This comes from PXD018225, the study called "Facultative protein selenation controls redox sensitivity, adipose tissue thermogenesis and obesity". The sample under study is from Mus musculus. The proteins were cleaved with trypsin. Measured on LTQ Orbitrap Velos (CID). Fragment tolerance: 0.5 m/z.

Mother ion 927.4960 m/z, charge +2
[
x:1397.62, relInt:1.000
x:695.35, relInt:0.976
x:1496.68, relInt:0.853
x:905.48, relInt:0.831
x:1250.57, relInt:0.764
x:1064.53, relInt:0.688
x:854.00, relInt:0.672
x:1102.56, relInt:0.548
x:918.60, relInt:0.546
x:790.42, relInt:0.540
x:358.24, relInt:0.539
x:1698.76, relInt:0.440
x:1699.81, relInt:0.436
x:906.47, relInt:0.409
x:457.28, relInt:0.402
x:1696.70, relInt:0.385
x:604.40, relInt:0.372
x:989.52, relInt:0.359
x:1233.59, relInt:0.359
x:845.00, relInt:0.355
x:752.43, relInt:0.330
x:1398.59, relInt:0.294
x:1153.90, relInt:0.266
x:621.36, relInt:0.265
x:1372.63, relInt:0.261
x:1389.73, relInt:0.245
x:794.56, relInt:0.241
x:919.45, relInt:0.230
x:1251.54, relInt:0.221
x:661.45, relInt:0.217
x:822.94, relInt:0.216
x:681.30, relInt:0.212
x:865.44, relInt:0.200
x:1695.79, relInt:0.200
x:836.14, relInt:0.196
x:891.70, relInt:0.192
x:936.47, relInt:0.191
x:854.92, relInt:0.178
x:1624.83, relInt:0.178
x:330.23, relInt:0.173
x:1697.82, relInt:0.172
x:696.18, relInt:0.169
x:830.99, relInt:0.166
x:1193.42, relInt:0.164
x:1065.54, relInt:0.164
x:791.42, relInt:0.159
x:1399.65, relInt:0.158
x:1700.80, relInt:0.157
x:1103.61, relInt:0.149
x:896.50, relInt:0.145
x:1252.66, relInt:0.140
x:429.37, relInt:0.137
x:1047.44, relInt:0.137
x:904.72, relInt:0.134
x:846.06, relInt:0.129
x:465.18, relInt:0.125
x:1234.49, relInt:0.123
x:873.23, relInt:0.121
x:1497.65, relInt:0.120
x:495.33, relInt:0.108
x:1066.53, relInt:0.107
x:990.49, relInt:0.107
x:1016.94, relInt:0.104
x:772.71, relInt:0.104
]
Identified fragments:
mz,ion
330.23,a1
358.24,b1
429.37,a2
457.28,b2
465.18,y4
604.40,b3
621.36,y5
661.45,b4
695.35,b10^2
752.43,y6
790.42,b5
791.42,b5+i
794.56,b12^2
845.00,b13^2
865.44,y7
918.60,p-H2O^2
936.47,y8
989.52,b7
990.49,b7+i
1047.44,y9-NH3
1064.53,y9
1065.54,y9+i
1102.56,b8
1103.61,b8+i
1233.59,b9
1234.49,b9+i
1250.57,y11
1251.54,y11+i
1372.63,b10-NH3
1389.73,b10
1397.62,y12
1398.59,y12+i
1496.68,y13
1497.65,y13+i
Proposed sequence: [+229.1629]-QVFGEQALMRPTTF (confidence 0.99)
Modified residues: a TMT 6/10/11-plex tag on the N-terminus; Elemental formula: C81[13C]4H133N20[15N]O23S; Error: +3.6 ppm; Share of listed intensity explained: 63%; Cleavages seen: 12 of 13; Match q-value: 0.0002; Organism: Mus musculus